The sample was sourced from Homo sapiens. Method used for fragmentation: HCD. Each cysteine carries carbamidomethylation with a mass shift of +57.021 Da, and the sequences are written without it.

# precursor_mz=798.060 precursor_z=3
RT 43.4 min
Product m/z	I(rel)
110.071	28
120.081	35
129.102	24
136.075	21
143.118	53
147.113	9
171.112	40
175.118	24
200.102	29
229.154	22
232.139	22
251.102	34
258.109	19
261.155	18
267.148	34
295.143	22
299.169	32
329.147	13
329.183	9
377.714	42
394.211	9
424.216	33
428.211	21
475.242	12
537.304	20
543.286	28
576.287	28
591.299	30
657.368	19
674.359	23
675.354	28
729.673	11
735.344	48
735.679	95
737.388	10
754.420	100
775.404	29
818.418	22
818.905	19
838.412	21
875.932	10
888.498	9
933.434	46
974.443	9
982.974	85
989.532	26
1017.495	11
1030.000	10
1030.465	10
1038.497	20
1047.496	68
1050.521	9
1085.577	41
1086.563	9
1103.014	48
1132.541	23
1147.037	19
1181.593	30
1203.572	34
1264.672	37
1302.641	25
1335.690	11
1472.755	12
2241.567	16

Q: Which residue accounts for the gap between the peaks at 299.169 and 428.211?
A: Between the peaks lies a gap of 129.042, matching glutamate (E), for which the residue mass is 129.043.

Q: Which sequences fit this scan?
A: VAQEVDDYHAFQTLTHIYNK
Confidence: near certain, 99%

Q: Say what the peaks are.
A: y1 at 147.113 | y2 at 261.155 | y3 at 424.216 | y4 at 537.304 | y5 at 674.359 | y6 at 775.404 | y7 at 888.498 | y8 at 989.532 | y10 at 1264.672 | y11 at 1335.690 | y12 at 1472.755 | y13²⁺ at 818.418 | y14²⁺ at 875.932 | y15²⁺ at 933.434 | y16²⁺ at 982.974 | y17²⁺ at 1047.496 | y19²⁺ at 1147.037 | b2 at 171.112 | b3 at 299.169 | b4 at 428.211 | y1-H2O at 129.102 | y17-H2O²⁺ at 1038.497 | y18-NH3²⁺ at 1103.014 | a2 at 143.118 | int(AQ) at 200.102 | int(QE) at 258.109 | imm. H at 110.071 | imm. F at 120.081 | imm. Y at 136.075

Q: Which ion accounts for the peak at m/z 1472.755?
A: m/z 1472.755 is identified as y12, representing the last 12 residues (HAFQTLTHIYNK), charge 1+.

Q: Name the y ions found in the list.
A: y1, y2, y3, y4, y5, y6, y7, y8, y10, y11, y12, y13, y14, y15, y16, y17 and y19.

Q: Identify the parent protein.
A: UDP-glucose:glycoprotein glucosyltransferase 1 (UGGT1, Q9NYU2), residues 558 to 577.

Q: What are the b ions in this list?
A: b2, b3 and b4.